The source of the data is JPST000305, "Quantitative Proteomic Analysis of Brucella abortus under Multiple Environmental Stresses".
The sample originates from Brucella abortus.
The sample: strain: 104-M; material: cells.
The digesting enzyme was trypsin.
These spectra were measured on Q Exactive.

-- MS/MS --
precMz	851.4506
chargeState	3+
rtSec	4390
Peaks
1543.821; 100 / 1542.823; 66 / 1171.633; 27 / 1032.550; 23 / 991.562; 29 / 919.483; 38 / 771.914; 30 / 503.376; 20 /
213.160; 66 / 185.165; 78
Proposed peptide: VLISGDYYVPLYHLPYQWVAR 60%
Measured neutral mass: 2551.330 Da
Ions assigned:
- a(2), 185.165
- b(2), 213.160
- y(12)^2, 771.914
- y(7), 919.483
- y(8), 1032.550
- y(12), 1542.823
- y(12)+i, 1543.821